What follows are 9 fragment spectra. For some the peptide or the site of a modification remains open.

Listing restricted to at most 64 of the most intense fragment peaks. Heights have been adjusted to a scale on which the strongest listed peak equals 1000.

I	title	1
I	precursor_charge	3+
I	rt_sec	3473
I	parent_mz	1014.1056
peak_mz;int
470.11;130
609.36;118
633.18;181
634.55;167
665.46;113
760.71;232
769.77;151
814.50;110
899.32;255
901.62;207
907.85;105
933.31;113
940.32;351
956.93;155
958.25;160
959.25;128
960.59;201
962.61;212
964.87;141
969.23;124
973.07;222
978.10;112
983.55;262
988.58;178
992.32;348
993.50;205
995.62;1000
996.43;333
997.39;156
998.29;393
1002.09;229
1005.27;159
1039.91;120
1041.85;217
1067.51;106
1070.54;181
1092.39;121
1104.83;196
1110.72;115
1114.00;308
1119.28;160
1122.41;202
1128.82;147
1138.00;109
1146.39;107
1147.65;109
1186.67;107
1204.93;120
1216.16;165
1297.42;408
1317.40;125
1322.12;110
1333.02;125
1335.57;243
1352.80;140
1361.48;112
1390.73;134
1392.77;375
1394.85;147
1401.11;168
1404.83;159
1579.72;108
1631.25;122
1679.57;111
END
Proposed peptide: DPDAAYNSM[Oxidation]FYSAAYSAAGLGSGYFAGSGR (probable)
Formula: C134H186N34O46S | Mass error: -1.0 ppm | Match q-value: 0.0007
Matched peaks:
814.50: y8
901.62: y9
958.25: y10
1147.65: y23^2
1204.93: y24^2
470.11: b5
633.18: b6
1041.85: b20^2
1070.54: b21^2
1114.00: b22^2
1297.42: b25^2
1333.02: b26^2
1352.80: b27-18^2
760.71: y16^2 or b14^2
956.93: y20^2 or b18^2
1361.48: b27^2 or b12-17

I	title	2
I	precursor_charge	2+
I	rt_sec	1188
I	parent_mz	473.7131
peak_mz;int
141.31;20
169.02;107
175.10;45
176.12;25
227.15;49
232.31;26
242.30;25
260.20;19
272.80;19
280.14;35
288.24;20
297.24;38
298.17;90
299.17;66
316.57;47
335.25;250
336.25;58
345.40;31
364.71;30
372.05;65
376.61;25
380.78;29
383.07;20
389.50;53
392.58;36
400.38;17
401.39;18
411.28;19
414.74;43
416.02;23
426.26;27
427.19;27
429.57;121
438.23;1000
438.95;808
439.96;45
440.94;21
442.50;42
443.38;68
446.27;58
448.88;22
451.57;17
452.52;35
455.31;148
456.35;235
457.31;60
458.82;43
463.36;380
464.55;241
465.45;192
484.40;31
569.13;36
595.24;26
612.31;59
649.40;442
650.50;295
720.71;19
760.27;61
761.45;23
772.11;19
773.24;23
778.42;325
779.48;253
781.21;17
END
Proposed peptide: APEWQC[Carbamidomethyl]R (confident)
Formula: C40H59N13O12S | Mass error: -1.1 ppm | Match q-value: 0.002
Matched peaks:
175.10: y1
335.25: y2
463.36: y3
649.40: y4
778.42: y5
438.23: y6^2
169.02: b2
298.17: b3
484.40: b4
612.31: b5
446.27: y3-17
280.14: b3-18
595.24: b5-17
456.35: a4

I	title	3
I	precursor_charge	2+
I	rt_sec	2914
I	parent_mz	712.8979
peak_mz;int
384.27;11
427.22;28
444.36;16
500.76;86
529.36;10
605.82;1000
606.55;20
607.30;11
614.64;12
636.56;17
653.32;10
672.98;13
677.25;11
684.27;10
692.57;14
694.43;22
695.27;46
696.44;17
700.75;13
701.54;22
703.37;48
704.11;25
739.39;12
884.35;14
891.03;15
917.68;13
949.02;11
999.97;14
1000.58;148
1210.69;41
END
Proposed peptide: TIPLPGGQLWGGTK (possible)
Matched peaks:
1000.58: y10
500.76: y10^2
1210.69: y12
605.82: y12^2
704.11: prec-18^2

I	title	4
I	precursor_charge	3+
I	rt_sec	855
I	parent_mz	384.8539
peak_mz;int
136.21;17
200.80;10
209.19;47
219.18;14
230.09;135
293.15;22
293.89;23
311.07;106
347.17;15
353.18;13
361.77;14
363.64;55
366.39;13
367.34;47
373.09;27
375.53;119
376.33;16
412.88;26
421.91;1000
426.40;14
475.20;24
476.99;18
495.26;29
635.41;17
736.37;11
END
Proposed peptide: YM[Oxidation]PGVGDNKR (probable)
Formula: C48H77N15O16S | Mass error: +0.5 ppm | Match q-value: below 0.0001
Matched peaks:
209.19: y3^2
230.09: y6^3
373.09: y7^2
421.91: y8^2
495.26: y9^2
311.07: b2
412.88: y8-18^2
293.15: b2-18

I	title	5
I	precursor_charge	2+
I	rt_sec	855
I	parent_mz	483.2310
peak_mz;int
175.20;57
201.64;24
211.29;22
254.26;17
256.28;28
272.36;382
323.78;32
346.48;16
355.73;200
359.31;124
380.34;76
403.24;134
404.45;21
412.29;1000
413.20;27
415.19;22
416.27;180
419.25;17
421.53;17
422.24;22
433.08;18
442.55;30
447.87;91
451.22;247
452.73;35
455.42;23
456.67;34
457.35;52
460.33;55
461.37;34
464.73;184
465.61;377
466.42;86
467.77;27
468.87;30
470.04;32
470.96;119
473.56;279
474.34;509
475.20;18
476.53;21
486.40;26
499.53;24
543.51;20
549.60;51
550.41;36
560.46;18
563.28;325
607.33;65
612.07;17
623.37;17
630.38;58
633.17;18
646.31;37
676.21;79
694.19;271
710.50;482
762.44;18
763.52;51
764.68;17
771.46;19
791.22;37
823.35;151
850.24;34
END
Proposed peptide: AAIM[Oxidation]M[Oxidation]GSPR (confident)
Formula: C38H68N12O13S2 | Mass error: +0.4 ppm | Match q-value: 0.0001
Matched peaks:
175.20: y1
272.36: y2
359.31: y3
416.27: y4
563.28: y5
710.50: y6
355.73: y6^2
823.35: y7
412.29: y7^2
447.87: y8^2
256.28: b3
403.24: b4
607.33: b6
474.34: prec-18^2

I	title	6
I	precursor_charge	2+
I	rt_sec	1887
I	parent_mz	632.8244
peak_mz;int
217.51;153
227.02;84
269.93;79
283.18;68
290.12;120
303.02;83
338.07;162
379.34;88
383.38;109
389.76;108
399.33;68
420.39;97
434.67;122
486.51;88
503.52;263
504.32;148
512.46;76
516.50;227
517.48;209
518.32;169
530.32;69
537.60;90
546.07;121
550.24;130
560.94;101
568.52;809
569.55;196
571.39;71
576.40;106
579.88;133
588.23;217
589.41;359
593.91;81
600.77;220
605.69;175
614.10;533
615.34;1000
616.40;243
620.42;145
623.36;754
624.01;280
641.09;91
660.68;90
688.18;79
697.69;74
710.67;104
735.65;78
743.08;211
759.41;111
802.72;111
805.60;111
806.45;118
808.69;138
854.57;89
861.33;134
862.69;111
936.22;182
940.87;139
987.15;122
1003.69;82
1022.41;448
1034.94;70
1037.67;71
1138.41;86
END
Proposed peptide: IESEAFQAEIK (probable)
Formula: C56H89N13O20 | Mass error: -0.3 ppm | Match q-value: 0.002
Matched peaks:
588.23: y5
735.65: y6
806.45: y7
1022.41: y9
576.40: y10^2
530.32: b5
571.39: y5-17
623.36: prec-18^2

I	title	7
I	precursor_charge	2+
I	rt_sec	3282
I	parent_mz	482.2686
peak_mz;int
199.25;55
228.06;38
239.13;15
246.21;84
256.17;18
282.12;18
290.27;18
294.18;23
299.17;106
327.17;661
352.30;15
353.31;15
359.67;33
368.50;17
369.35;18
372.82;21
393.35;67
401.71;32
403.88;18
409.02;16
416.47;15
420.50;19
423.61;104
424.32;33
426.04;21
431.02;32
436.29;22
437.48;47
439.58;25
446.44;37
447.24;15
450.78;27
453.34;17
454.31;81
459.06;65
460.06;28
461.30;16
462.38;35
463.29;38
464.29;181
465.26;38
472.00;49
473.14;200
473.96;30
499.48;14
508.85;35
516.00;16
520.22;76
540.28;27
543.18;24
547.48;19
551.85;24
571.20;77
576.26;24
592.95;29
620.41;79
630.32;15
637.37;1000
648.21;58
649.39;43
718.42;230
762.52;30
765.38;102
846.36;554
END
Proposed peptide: VVGAPFFQV (confident)
Formula: C48H70N10O11 | Mass error: +0.1 ppm | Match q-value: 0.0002
Matched peaks:
246.21: y2
393.35: y3
540.28: y4
637.37: y5
765.38: y7
199.25: b2
327.17: b4
424.32: b5
571.20: b6
718.42: b7
846.36: b8
620.41: y5-17
299.17: a4
473.14: prec-18^2

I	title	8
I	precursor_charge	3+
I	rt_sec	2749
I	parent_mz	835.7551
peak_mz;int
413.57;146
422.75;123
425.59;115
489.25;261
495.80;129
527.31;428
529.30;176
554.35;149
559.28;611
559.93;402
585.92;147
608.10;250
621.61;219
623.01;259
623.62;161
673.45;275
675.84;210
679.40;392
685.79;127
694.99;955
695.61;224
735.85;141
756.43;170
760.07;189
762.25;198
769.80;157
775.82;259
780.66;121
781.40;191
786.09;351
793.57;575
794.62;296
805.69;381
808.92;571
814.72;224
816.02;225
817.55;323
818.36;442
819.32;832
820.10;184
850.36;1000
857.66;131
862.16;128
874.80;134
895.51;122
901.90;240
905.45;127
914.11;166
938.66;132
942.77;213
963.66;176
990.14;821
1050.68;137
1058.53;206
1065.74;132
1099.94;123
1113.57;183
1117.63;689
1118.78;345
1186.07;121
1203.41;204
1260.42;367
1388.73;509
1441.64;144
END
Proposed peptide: LKVWPGSETDFQPGLGGGGGAGYVR (probable)
Formula: C113H169N31O34 | Mass error: -0.5 ppm | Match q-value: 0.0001
Matched peaks:
679.40: y7
793.57: y9
850.36: y10
963.66: y11
1117.63: y13
559.28: y13^2
623.62: y14^2
990.14: y21^2
527.31: b4
1113.57: b10
1260.42: b11
1388.73: b12
694.99: b12^2
914.11: b18^2
942.77: b19^2
794.62: y9 13C
1118.78: y13 13C

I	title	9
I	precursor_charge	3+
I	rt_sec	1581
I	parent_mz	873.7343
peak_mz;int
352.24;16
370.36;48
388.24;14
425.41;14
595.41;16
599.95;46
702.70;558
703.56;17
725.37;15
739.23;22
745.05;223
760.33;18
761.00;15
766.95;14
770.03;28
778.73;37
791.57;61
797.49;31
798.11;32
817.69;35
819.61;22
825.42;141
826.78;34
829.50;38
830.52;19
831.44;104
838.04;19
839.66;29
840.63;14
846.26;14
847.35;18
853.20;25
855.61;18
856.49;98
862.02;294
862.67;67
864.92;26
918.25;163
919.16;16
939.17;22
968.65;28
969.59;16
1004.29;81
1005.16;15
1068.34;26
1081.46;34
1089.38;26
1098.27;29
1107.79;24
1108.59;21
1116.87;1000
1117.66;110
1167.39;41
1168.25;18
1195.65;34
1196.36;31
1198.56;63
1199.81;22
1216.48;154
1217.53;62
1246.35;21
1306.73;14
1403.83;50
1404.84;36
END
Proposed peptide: GATGTPQGDC[Carbamidomethyl]RDPPQLENSNVYSR (confident)
Formula: C106H167N35O41S | Mass error: +1.2 ppm | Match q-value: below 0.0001
Matched peaks:
1081.46: y9
1403.83: y12
702.70: y12^2
918.25: y15^2
1004.29: y17^2
1116.87: y19^2
745.05: y19^3
1195.65: y21^2
1246.35: y22^2
831.44: y22^3
1216.48: b12
770.03: b15^2
1098.27: b21^2
1198.56: b12-18
825.42: y22-18^3 or y22-17^3
1217.53: b12 13C
1404.84: y12 13C

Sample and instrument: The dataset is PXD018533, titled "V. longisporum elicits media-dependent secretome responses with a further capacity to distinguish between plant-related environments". Sample origin: Verticillium longisporum. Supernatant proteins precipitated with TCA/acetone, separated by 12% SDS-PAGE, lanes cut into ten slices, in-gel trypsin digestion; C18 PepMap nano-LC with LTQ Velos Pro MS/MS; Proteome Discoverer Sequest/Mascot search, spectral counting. Sample conditions: strain: Vl43; material: culture supernatant (exoproteome); medium: simulated xylem medium; time: 4 days in test medium after 4 days pre-culture. Protease used: trypsin. Note that the data were acquired on LTQ Orbitrap Velos with CID fragmentation. Fragment masses are of low resolution, good to about 0.5 m/z.